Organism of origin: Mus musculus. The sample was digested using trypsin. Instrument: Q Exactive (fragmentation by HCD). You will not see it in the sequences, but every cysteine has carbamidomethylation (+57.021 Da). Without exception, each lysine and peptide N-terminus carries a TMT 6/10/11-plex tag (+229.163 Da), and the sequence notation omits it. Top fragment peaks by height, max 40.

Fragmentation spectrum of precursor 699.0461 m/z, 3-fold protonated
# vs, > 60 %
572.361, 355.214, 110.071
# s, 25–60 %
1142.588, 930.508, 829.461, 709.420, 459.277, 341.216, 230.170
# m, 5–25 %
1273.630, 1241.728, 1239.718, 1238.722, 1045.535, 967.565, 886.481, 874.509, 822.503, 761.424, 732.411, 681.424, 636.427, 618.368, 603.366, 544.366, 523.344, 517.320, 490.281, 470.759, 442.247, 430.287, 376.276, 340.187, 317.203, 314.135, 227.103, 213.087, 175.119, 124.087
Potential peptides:
* TQIHIMPDTPEIMLAR - 0.99
Elemental formula: C89[13C]4H156N23[15N]O26S2; Theoretical neutral mass: 2094.1169 Da; Precursor error: -0.2 ppm; Protein match: Nebulin (Neb, A0A571BF58); Taxon: Mus musculus; Measured neutral mass: 2094.116 Da
Peak assignments: 572.361 b3; 110.071 imm(H); 355.214 b4^2; 459.277 b2; 230.170 intact tag; 709.420 b4; 1142.588 y10; 930.508 y8; 829.461 y7; 544.366 a3; 175.119 y1; 213.087 int(PD); 603.366 y5; 732.411 y6; 1273.630 y11; 340.187 int(PEI); 314.135 int(PDT); 681.424 a4; 1045.535 y9; 227.103 int(PE); 442.247 b2-NH3; 822.503 b5; 490.281 y4